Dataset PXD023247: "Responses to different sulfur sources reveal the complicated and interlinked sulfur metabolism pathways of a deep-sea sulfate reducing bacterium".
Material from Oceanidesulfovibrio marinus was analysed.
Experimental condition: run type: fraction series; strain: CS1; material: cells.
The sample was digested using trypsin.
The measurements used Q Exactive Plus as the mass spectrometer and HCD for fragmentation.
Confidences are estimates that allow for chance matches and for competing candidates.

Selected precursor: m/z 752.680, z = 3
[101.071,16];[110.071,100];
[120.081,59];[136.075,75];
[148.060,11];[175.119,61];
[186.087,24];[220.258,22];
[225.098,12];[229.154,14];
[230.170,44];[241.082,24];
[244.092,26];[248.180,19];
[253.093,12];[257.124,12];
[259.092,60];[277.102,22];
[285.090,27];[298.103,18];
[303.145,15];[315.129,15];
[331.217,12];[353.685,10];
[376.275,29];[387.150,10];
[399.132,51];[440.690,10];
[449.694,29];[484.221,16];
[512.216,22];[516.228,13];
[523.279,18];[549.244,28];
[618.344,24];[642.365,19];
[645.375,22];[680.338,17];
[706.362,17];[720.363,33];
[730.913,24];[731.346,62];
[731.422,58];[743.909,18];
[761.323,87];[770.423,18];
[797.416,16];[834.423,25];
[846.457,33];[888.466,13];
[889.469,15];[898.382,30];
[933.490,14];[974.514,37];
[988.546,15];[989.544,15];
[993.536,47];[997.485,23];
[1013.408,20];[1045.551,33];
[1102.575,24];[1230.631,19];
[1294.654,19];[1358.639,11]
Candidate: [+229.1629]-TM[+15.9949]LDQYFVDHPDQMDR (confidence 0.99)
Elemental formula: C94[13C]4H147N24[15N]O32S2
Theoretical neutral mass: 2255.0190 Da
Cleavages seen: 9 of 15
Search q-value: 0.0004
Protein's organism: Oceanidesulfovibrio marinus
Measured neutral mass: 2255.018 Da
Residues whose order the peaks leave open: M2-D4, F7-V8, P11-D12, Q13-D15
Ion assignments:
- 101.07: immonium Q
- 110.07: immonium H
- 120.08: immonium F
- 136.08: immonium Y
- 175.12: y1
- 230.17: whole tag
- 331.22: b1
- 440.69: y7-H2O 2+
- 449.69: y7 2+
- 549.24: y4
- 642.37: b4-CH4SO
- 706.36: b4
- 731.35: precursor-CH4SO 3+
- 761.32: y6
- 770.42: b5-CH4SO
- 834.42: b5
- 898.38: y7
- 933.49: b6-CH4SO
- 997.49: b6
- 1013.41: y8
- 1294.65: b9-CH4SO
- 1358.64: b9